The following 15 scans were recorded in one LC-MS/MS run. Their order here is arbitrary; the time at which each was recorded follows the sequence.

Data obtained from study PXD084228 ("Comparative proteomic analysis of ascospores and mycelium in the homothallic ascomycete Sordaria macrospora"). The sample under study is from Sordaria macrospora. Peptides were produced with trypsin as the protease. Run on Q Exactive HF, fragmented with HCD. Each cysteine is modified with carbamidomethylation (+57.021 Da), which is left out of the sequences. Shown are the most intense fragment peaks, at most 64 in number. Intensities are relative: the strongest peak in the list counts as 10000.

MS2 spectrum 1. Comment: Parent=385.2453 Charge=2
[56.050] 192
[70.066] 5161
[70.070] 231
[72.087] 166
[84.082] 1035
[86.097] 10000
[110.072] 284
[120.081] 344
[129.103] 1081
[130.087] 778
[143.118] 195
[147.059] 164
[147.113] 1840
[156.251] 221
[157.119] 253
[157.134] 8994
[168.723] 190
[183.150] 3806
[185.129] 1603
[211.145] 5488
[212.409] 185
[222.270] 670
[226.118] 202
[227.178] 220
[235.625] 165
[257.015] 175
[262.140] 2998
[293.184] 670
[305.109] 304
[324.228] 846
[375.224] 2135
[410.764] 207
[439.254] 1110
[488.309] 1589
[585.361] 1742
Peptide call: ALPLIDK (high)
Peak assignments: 70.066 (immonium P), 84.082 (immonium K-NH3), 86.097 (immonium L/I), 129.103 (y1-H2O), 130.087 (y1-NH3), 147.113 (y1), 157.134 (a2), 183.150 (internal LP-CO), 185.129 (b2), 211.145 (internal LP), 227.178 (internal LI), 262.140 (y2), 293.184 (y5++), 324.228 (internal LPL), 375.224 (y3), 439.254 (internal PLID), 488.309 (y4), 585.361 (y5)
Retention time: 29.5 min

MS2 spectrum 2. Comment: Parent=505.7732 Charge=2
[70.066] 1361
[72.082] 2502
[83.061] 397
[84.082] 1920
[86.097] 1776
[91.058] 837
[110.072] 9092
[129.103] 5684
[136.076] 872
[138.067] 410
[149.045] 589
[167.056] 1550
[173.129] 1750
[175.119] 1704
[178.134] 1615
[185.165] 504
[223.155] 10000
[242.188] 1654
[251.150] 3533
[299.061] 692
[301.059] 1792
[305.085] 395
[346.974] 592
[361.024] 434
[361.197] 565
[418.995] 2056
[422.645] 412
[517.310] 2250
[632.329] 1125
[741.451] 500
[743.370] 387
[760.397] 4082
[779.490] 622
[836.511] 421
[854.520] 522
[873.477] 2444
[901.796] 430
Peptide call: HIQDVSGVR (high)
Peak assignments: 72.082 (immonium V), 86.097 (immonium L/I), 110.072 (immonium H), 175.119 (y1), 223.155 (a2), 251.150 (b2), 361.197 (b3-H2O), 517.310 (y5), 632.329 (y6), 743.370 (y7-NH3), 760.397 (y7), 873.477 (y8)
Retention time: 15.0 min

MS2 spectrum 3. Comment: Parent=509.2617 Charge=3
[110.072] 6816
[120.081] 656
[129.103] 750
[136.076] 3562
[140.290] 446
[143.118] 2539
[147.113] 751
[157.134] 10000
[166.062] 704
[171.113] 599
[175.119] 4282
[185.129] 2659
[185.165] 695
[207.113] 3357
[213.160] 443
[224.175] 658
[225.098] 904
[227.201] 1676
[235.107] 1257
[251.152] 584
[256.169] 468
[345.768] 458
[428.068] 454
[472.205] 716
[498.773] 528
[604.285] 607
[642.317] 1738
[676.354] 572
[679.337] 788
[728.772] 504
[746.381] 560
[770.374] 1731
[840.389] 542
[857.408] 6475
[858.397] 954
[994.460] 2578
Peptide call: ALAYIHSQGICHR (high)
Peak assignments: 110.072 (immonium H), 136.076 (immonium Y), 143.118 (internal GI-CO), 157.134 (a2), 171.113 (internal GI), 175.119 (y1), 185.129 (b2), 207.113 (internal AY-CO), 225.098 (internal HS), 235.107 (internal AY), 251.152 (internal IH), 256.169 (b3), 472.205 (y3), 642.317 (y5), 770.374 (y6), 840.389 (y7-NH3), 857.408 (y7), 994.460 (y8)
Retention time: 18.6 min

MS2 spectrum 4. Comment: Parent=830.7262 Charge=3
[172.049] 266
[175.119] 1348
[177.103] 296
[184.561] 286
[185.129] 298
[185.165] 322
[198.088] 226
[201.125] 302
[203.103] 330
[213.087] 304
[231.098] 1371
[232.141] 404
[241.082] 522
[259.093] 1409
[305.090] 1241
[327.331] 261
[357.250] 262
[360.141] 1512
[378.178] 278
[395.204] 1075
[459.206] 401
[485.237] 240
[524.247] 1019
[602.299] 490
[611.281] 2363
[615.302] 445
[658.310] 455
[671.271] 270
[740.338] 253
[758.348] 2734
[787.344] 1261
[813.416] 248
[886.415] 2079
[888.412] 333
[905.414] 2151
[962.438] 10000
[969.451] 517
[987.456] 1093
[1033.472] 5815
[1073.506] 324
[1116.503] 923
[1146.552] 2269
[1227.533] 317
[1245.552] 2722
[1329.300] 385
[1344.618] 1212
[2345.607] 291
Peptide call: GDVKEEEVTEEVLAGFFSEYGR (high)
Peak assignments: 175.119 (y1), 185.129 (internal LA), 201.125 (internal VT), 203.103 (internal TE-CO), 213.087 (internal TE-H2O), 231.098 (internal TE), 232.141 (y2), 241.082 (internal EE-H2O), 259.093 (internal EE), 360.141 (internal TEE), 378.178 (y3-NH3), 395.204 (y3), 459.206 (internal EEVT), 485.237 (b9-H2O++), 524.247 (y4), 611.281 (y5), 658.310 (b6), 740.338 (y6-H2O), 758.348 (y6), 787.344 (b7), 886.415 (b8), 905.414 (y7), 962.438 (y8), 969.451 (b9-H2O), 987.456 (b9), 1033.472 (y9), 1116.503 (b10), 1146.552 (y10), 1227.533 (b11-H2O), 1245.552 (b11), 1344.618 (b12)
Retention time: 77.3 min

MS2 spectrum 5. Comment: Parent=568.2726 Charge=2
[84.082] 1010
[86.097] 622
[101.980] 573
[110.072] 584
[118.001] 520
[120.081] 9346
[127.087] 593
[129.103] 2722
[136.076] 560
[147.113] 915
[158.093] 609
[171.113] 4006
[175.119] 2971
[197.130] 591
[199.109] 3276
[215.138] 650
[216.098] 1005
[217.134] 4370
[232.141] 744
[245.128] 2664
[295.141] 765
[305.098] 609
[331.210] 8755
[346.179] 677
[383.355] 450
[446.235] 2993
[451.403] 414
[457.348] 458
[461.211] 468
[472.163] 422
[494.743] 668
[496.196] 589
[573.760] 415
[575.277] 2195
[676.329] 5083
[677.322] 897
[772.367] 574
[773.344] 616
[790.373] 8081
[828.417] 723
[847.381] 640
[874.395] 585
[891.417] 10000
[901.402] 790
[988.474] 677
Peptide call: FPTNTEDVGR (high)
Peak assignments: 120.081 (immonium F), 158.093 (y1-NH3), 171.113 (internal PT-CO), 175.119 (y1), 199.109 (internal PT), 216.098 (internal TN), 217.134 (a2), 232.141 (y2), 245.128 (b2), 331.210 (y3), 346.179 (b3), 446.235 (y4), 494.743 (y9++), 575.277 (y5), 676.329 (y6), 772.367 (y7-H2O), 773.344 (y7-NH3), 790.373 (y7), 874.395 (y8-NH3), 891.417 (y8), 988.474 (y9)
Retention time: 19.7 min

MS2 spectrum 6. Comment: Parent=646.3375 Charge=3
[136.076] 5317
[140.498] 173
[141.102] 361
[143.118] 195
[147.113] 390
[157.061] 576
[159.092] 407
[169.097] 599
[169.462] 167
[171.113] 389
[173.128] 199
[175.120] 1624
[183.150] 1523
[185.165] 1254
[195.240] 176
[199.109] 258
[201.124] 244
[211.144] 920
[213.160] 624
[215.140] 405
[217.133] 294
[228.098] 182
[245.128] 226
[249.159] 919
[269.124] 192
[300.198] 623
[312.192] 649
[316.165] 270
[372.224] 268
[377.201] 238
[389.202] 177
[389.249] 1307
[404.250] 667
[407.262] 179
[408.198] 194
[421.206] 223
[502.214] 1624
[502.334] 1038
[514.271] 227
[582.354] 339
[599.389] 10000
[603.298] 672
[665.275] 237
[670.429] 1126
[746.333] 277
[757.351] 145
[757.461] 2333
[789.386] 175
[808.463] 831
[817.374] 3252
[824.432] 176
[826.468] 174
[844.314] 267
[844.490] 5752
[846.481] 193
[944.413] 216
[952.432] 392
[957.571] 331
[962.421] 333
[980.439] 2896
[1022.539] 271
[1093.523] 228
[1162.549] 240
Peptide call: APFPTSTDYLSSAPLTLR (high)
Peak assignments: 136.076 (immonium Y), 141.102 (a2), 169.097 (b2), 171.113 (internal PT-CO), 173.128 (internal LS-CO), 175.120 (y1), 183.150 (internal PL-CO), 199.109 (internal PT), 201.124 (internal LS), 211.144 (internal PL), 215.140 (internal LT), 217.133 (internal PF-CO), 245.128 (internal PF), 300.198 (y5++), 312.192 (internal PLT), 316.165 (b3), 372.224 (y3-NH3), 389.249 (y3), 502.214 (internal PTSTD), 502.334 (y4), 514.271 (b5), 582.354 (y5-NH3), 599.389 (y5), 665.275 (internal PTSTDY), 670.429 (y6), 757.461 (y7), 817.374 (b8), 826.468 (y8-H2O), 844.490 (y8), 957.571 (y9), 962.421 (b9-H2O), 980.439 (b9), 1093.523 (b10), 1162.549 (b11-H2O)
Retention time: 64.9 min

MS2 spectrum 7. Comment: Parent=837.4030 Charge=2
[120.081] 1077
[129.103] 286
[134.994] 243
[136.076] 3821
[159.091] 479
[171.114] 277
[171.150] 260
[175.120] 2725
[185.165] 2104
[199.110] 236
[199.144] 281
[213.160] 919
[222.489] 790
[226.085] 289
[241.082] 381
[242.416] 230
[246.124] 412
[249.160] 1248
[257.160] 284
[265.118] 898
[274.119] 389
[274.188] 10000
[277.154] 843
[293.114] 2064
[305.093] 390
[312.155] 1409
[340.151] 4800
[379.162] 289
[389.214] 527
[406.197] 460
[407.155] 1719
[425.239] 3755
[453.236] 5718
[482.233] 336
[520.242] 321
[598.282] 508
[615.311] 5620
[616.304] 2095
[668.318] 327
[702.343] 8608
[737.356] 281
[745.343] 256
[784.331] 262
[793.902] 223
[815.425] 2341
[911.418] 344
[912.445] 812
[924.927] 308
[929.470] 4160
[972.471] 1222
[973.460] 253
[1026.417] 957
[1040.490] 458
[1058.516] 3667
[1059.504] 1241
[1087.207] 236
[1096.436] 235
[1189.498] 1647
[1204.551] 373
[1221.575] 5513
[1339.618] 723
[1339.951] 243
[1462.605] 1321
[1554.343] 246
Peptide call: [Gln->pyro-Glu]-QEVIYENLSPEDVR (high)
Peak assignments: 136.076 (immonium Y), 175.120 (y1), 185.165 (internal VI-CO), 213.160 (internal VI), 241.082 (b2), 249.160 (internal IY-CO), 257.160 (y2-NH3), 265.118 (internal YE-CO), 274.188 (y2), 277.154 (internal IY), 293.114 (internal YE), 312.155 (a3), 340.151 (b3), 389.214 (y3), 406.197 (internal IYE), 407.155 (internal YEN), 425.239 (a4), 453.236 (b4), 520.242 (internal IYEN), 598.282 (b5-H2O), 615.311 (y5), 616.304 (b5), 702.343 (y6), 745.343 (b6), 815.425 (y7), 912.445 (y8-NH3), 929.470 (y8), 972.471 (b8), 1058.516 (y9), 1059.504 (b9), 1204.551 (y10-NH3), 1221.575 (y10)
Retention time: 63.3 min

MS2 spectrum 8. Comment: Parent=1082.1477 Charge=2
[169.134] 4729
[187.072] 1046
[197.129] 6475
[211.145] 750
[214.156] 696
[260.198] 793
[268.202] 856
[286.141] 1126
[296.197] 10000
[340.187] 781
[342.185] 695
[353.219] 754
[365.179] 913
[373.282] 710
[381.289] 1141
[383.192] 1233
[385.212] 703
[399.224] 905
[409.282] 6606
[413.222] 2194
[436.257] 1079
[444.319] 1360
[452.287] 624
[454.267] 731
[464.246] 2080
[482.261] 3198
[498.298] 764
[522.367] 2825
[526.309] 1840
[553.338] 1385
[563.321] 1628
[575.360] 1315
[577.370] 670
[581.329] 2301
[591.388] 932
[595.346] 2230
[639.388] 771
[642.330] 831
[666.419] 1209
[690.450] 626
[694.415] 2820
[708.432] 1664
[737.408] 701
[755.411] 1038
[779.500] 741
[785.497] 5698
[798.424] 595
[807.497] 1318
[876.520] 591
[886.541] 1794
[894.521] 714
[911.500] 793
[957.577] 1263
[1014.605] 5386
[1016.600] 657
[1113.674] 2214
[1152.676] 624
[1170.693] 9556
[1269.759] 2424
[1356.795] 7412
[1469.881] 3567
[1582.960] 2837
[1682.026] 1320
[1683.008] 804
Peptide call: EGVPVVLISVGVGATPLMAILK (high)
Peak assignments: 169.134 (internal VP-CO), 187.072 (b2), 197.129 (internal VP), 211.145 (internal PL), 260.198 (y2), 286.141 (b3), 296.197 (internal VPV), 342.185 (internal PLM), 353.219 (internal GVPV), 365.179 (b4-H2O), 373.282 (y3), 383.192 (b4), 409.282 (internal PVVL), 413.222 (internal PLMA), 444.319 (y4), 454.267 (a5), 464.246 (b5-H2O), 482.261 (b5), 522.367 (internal PVVLI), 526.309 (internal PLMAI), 553.338 (a6), 563.321 (b6-H2O), 575.360 (y5), 581.329 (b6), 639.388 (internal PLMAIL), 666.419 (a7), 694.415 (b7), 779.500 (a8), 785.497 (y7), 807.497 (b8), 876.520 (b9-H2O), 886.541 (y8), 894.521 (b9), 957.577 (y9), 1014.605 (y10), 1113.674 (y11), 1152.676 (y12-H2O), 1170.693 (y12), 1269.759 (y13), 1356.795 (y14), 1469.881 (y15), 1582.960 (y16), 1682.026 (y17)
Retention time: 89.2 min

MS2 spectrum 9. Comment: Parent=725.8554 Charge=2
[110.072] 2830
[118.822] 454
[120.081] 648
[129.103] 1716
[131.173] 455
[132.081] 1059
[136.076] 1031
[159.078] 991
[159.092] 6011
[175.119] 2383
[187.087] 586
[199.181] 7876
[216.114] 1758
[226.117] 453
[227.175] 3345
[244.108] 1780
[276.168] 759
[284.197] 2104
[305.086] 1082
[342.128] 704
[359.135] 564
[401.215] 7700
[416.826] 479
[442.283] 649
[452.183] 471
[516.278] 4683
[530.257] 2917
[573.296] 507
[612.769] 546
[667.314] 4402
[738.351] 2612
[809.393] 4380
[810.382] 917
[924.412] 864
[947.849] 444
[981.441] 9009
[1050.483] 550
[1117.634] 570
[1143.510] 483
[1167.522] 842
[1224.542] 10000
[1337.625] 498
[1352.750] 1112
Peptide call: ILGWGDAAHEPER (high)
Peak assignments: 110.072 (immonium H), 159.092 (immonium W), 175.119 (y1), 199.181 (a2), 216.114 (internal GW-CO), 227.175 (b2), 244.108 (internal GW), 284.197 (b3), 359.135 (internal WGD), 401.215 (y3), 530.257 (y4), 612.769 (y11++), 667.314 (y5), 738.351 (y6), 809.393 (y7), 924.412 (y8), 981.441 (y9), 1167.522 (y10), 1224.542 (y11), 1337.625 (y12)
Retention time: 28.4 min

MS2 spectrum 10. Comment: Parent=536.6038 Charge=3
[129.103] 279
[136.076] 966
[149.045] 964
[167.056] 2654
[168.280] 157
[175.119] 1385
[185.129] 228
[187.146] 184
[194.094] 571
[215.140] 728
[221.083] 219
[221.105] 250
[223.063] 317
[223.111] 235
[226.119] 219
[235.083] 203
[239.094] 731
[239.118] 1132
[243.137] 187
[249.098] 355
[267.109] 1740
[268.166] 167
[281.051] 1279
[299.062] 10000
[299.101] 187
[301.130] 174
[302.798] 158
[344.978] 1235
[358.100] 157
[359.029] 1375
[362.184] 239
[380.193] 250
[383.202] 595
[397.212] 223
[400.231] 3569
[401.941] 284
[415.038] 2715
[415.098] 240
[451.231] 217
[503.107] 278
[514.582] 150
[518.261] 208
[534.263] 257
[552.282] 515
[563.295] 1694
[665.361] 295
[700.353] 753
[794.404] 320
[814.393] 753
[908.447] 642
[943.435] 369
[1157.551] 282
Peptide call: HELATLENHYPQR (high)
Peak assignments: 136.076 (immonium Y), 175.119 (y1), 226.119 (b4++), 239.118 (a2), 249.098 (b2-H2O), 267.109 (b2), 362.184 (b3-H2O), 380.193 (b3), 383.202 (y3-NH3), 400.231 (y3), 451.231 (b4), 534.263 (b5-H2O), 552.282 (b5), 563.295 (y4), 665.361 (b6), 700.353 (y5), 794.404 (b7), 814.393 (y6), 908.447 (b8), 943.435 (y7), 1157.551 (y9)
Retention time: 18.7 min

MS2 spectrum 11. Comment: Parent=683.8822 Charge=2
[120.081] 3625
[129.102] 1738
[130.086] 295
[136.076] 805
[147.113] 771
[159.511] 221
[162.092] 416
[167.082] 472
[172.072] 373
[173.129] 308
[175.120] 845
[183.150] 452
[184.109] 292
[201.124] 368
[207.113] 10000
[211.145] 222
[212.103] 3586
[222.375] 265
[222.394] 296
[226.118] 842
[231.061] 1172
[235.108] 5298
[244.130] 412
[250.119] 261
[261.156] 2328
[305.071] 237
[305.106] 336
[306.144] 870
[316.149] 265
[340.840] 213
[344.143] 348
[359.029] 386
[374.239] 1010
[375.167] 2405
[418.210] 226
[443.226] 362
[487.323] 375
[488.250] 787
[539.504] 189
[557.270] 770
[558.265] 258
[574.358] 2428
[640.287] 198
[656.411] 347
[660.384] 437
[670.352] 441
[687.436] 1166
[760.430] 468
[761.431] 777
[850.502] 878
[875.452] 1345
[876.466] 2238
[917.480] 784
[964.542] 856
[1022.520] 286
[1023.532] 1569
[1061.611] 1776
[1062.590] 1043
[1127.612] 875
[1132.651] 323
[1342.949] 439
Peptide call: SFAPNYISIINK (fairly high)
Peak assignments: 120.081 (immonium F), 129.102 (y1-H2O), 130.086 (y1-NH3), 136.076 (immonium Y), 147.113 (y1), 173.129 (internal IS-CO), 184.109 (internal PN-CO), 201.124 (internal IS), 207.113 (a2), 212.103 (internal PN), 235.108 (b2), 244.130 (y2-NH3), 261.156 (y2), 306.144 (b3), 374.239 (y3), 375.167 (internal PNY), 487.323 (y4), 488.250 (internal PNYI), 574.358 (y5), 687.436 (y6), 850.502 (y7), 964.542 (y8), 1061.611 (y9), 1132.651 (y10)
Retention time: 50.7 min

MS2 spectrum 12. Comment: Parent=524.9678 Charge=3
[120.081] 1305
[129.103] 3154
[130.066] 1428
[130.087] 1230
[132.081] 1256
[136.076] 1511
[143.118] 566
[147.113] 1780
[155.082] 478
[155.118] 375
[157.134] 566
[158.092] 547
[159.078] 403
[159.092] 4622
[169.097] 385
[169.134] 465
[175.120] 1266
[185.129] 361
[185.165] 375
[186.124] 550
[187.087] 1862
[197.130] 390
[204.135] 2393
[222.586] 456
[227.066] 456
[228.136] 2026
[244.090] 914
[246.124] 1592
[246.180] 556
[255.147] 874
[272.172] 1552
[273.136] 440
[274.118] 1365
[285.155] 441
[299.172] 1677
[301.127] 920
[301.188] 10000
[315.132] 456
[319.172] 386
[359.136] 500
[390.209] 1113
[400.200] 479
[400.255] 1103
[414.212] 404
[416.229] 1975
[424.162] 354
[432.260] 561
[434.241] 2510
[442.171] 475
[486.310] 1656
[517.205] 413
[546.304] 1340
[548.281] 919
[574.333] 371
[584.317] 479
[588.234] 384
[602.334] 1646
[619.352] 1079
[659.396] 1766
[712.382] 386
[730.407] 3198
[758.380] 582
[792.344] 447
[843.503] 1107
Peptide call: KGFTPAQLAINWVK (high)
Peak assignments: 120.081 (immonium F), 129.103 (y1-H2O), 130.087 (y1-NH3), 147.113 (y1), 158.092 (b3-H2O++), 159.092 (immonium W), 169.097 (b2-NH3), 186.124 (b2), 246.180 (y2), 299.172 (internal AIN), 400.200 (internal NWV), 414.212 (internal INW), 416.229 (b4-H2O), 432.260 (y3), 434.241 (b4), 546.304 (y4), 574.333 (a6), 584.317 (b6-H2O), 602.334 (b6), 659.396 (y5), 712.382 (b7-H2O), 843.503 (y7)
Probable second peptide in the scan: SWQDAVQDGWVPGK, charge 3, m/z 524.92; its peaks: 204.135 (y2), 274.118 (b2), 301.188 (y3), 400.255 (y4), 517.205 (b4), 758.380 (y7)
Retention time: 52.1 min

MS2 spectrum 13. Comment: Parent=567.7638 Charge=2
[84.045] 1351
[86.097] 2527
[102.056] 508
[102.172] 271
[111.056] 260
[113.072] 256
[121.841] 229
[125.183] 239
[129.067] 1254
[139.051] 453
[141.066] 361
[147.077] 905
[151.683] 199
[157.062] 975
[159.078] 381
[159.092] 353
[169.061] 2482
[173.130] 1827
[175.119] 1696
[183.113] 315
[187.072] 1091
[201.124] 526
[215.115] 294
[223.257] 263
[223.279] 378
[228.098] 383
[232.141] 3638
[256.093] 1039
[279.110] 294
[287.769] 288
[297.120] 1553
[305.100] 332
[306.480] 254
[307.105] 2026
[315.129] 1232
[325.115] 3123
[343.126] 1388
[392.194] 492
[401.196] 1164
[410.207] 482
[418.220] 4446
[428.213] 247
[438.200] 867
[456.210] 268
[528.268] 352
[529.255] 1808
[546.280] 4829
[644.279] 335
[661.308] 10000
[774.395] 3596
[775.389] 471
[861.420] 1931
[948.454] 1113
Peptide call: EGSSLDQWGR (high)
Peak assignments: 84.045 (immonium E-H2O), 86.097 (immonium L/I), 102.056 (a1), 159.078 (a2), 159.092 (immonium W), 169.061 (b2-H2O), 173.130 (internal SL-CO), 175.119 (y1), 183.113 (internal SL-H2O), 187.072 (b2), 201.124 (internal SL), 215.115 (y2-NH3), 232.141 (y2), 256.093 (b3-H2O), 343.126 (b4-H2O), 401.196 (y3-NH3), 418.220 (y3), 456.210 (b5-H2O), 528.268 (y4-H2O), 529.255 (y4-NH3), 546.280 (y4), 644.279 (y5-NH3), 661.308 (y5), 774.395 (y6), 861.420 (y7), 948.454 (y8)
Retention time: 24.5 min

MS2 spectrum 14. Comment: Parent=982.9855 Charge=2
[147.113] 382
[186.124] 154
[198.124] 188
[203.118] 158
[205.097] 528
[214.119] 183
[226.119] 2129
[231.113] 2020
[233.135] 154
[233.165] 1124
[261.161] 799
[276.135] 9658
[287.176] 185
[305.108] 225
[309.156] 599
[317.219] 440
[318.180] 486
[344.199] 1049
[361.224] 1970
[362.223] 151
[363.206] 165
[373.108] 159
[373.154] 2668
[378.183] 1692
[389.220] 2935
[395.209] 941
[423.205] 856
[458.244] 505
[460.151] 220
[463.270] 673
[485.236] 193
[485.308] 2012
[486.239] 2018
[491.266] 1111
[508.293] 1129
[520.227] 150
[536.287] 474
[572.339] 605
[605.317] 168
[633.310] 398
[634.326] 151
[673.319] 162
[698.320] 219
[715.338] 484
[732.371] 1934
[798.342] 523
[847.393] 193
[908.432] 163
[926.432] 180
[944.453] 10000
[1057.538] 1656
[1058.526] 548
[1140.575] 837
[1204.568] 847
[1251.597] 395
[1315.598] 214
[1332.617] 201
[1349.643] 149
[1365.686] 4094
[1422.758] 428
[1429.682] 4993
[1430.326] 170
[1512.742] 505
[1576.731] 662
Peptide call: GAFLFPQM[Oxidation]IPDCSPAGLK (high)
Peak assignments: 147.113 (y1), 198.124 (internal PQ-CO), 226.119 (internal PQ), 233.165 (internal FL-CO), 261.161 (internal FL), 276.135 (b3), 317.219 (y3), 361.224 (a4), 373.154 (internal PQM[Oxidation]), 389.220 (b4), 460.151 (internal PDCS), 485.308 (y5), 486.239 (internal PQM[Oxidation]I), 508.293 (a5), 536.287 (b5), 572.339 (y6), 698.320 (internal PQM[Oxidation]IPD), 715.338 (y13++), 732.371 (y7), 847.393 (y8), 908.432 (b8), 926.432 (y9-H2O), 944.453 (y9), 1057.538 (y10), 1140.575 (y11-CH4SO), 1204.568 (y11), 1315.598 (y12-NH3), 1332.617 (y12), 1365.686 (y13-CH4SO), 1429.682 (y13)
Retention time: 65.7 min

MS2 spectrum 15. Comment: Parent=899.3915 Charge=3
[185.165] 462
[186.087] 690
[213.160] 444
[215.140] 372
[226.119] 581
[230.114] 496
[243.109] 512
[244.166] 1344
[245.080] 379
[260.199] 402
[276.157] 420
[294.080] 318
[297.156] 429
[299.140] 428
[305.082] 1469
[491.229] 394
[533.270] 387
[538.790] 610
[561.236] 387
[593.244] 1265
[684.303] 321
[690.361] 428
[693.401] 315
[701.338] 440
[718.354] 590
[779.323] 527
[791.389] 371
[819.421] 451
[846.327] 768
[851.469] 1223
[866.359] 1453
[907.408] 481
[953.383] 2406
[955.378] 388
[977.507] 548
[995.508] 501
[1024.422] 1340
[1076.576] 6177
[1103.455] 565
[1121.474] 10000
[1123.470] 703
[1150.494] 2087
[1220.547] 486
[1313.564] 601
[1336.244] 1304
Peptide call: NAGFTNITSEDYYVPASSWSDDEK (high)
Peak assignments: 186.087 (b2), 215.140 (internal IT), 243.109 (b3), 276.157 (y2), 491.229 (b5), 561.236 (y10++), 593.244 (y5), 690.361 (a7), 701.338 (b7-NH3), 718.354 (b7), 779.323 (y6), 866.359 (y7), 953.383 (y8), 1024.422 (y9), 1103.455 (y19++), 1121.474 (y10), 1150.494 (b11), 1220.547 (y11), 1313.564 (b12)
Retention time: 59.8 min